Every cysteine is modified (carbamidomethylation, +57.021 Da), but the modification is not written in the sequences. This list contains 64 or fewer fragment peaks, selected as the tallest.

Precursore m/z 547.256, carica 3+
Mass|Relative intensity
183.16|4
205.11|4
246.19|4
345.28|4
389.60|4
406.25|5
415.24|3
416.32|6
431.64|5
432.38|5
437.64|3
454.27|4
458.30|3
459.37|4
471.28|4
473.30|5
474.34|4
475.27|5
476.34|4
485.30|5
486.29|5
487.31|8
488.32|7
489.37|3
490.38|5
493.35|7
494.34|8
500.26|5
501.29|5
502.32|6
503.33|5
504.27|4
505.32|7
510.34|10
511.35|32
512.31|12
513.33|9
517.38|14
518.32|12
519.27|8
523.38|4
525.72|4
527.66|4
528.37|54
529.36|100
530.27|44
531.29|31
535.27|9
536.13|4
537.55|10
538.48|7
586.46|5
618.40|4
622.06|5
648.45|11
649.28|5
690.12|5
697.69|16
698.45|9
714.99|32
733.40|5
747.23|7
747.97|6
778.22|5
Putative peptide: EM[Oxidation]SGDLEEGM[Oxidation]LAVVK (confidence 99%)
Formula: C67H114N16O27S2
Theoretical neutral mass: 1638.7481 Da
Backbone bonds with an ion: 6 of 14
Taxon: Homo sapiens
Measured neutral mass: 1638.746 Da
Fragment assignments:
y2: 246.19
y3: 345.28
y4: 416.32
y5: 529.36
y7: 733.40
b7: 778.22
b12^2+: 648.45
b13^2+: 697.69
y5-H2O: 511.35
y5-H2O 13C: 512.31
y5 13C: 530.27

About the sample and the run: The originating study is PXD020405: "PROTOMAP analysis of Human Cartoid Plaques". This one is from Homo sapiens. The study compares the proteome of ruptured (ulcerated) regions of human carotid atherosclerotic plaques with stable plaque tissue from the same specimens, using the PROTOMAP approach. 100 µg protein extract separated on 10% SDS-PAGE; each lane cut into 22 bands, in-gel trypsin digestion; label-free LC-MS/MS on LTQ or LTQ Orbitrap Velos. Sample details: material: carotid atherosclerotic plaque tissue; clinical group: carotid atherosclerosis; method: SDS-PAGE in-gel tryptic digest, label-free LC-MS/MS; fraction: gel band 10. Digestion: trypsin. Ion dissociation was performed by CID. The fragment scans are low resolution (about ±0.5 m/z).